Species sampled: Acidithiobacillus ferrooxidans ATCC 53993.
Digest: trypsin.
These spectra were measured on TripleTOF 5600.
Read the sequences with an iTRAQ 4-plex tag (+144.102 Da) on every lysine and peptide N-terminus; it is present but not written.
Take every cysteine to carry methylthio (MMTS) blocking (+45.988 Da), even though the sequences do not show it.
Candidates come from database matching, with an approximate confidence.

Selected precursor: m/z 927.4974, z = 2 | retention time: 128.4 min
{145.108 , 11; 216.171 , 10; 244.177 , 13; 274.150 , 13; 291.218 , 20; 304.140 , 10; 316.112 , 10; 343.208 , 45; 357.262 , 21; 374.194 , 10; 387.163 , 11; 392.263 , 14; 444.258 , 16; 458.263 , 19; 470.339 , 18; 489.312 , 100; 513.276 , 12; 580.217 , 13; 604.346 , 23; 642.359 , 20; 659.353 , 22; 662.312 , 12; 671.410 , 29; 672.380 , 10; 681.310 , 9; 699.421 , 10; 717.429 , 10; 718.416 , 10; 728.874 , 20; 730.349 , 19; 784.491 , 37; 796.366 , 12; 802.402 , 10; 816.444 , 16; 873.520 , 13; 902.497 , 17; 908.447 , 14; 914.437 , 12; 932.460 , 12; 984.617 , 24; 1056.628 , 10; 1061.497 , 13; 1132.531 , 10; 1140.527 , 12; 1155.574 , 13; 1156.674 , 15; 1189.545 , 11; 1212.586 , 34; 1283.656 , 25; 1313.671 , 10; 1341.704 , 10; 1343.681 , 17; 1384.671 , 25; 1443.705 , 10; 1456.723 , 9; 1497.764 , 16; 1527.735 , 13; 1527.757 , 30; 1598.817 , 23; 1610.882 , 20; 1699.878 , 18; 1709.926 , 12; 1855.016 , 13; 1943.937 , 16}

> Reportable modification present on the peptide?
No modifications to list.

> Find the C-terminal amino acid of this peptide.
Arginine, written R.

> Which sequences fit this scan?
VLITAGPTWEAIDPAR
Confidence in the match: 0.99

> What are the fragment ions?
145.108 tag ion | 244.177 b1 | 343.208 y3 | 357.262 b2 | 387.163 internal WEA | 470.339 b3 | 642.359 y6 | 1155.574 y10 | 1212.586 y11 | 1283.656 y12 | 1384.671 y13 | 1497.764 y14 | 1610.882 y15

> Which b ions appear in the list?
b1, b2 and b3.

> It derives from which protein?
Coenzyme A biosynthesis bifunctional protein CoaBC (coaBC, A0A2W1KJJ4), residues 199 to 214.

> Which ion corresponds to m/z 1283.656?
mz=1283.656; ion=y12; description=the last 12 residues (AGPTWEAIDPAR), charge 1+

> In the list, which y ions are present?
y3, y6, y10, y11, y12, y13, y14 and y15.